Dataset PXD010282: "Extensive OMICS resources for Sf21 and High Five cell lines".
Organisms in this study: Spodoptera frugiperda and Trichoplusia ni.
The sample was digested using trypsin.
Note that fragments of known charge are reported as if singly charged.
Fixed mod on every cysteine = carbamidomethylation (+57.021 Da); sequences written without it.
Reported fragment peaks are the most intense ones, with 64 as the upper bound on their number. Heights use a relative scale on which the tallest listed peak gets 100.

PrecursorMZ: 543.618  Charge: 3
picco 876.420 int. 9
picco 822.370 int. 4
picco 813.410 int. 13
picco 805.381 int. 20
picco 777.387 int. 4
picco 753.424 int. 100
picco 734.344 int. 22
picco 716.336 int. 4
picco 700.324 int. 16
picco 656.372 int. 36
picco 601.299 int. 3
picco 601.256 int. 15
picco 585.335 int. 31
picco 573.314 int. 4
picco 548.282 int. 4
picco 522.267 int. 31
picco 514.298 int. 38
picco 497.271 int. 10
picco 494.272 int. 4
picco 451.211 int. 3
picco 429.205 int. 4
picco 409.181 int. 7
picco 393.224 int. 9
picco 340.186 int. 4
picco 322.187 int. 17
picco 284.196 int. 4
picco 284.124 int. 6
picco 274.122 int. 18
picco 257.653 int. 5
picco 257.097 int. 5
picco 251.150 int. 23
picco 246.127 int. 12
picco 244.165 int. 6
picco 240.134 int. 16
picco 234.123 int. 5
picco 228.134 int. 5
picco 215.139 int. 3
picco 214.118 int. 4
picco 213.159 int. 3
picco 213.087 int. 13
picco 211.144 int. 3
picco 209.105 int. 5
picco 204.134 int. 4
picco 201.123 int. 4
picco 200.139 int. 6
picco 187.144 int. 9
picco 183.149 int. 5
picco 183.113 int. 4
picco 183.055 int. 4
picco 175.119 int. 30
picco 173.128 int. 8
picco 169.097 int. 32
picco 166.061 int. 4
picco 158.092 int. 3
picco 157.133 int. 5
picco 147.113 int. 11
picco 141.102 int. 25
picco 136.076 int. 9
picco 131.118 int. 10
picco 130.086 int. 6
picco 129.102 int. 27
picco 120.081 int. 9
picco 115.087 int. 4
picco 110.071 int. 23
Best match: LHAAEPDAAPAAPLER - 0.99
Modified residues: none
Elemental formula: C71H113N21O23
Monoisotopic mass: 1627.8318 Da
Cleavages seen: 11 of 15
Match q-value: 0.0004
From protein: Protein detached (LOC118277991, A0A9R0E073)
Protein positions: 589-604
Protein's organism: Spodoptera frugiperda
Marked peaks: 110.071 is immonium H, 141.102 is int. AP-CO, 158.092 is y1-NH3, 169.097 is int. AP, 175.119 is y1, 183.149 is int. PL-CO, 209.105 is int. HA, 211.144 is int. PL, 213.087 is int. PD, 240.134 is int. AAP, 251.150 is b2, 257.653 is y4++, 284.124 is int. PDA, 322.187 is b3, 340.186 is int. PLE, 393.224 is b4, 409.181 is int. HAAE, 494.272 is a5, 497.271 is y4-NH3, 514.298 is y4, 522.267 is b5, 585.335 is y5, 656.372 is y6, 716.336 is b7-H2O, 734.344 is b7, 753.424 is y7, 777.387 is a8, 805.381 is b8, 876.420 is b9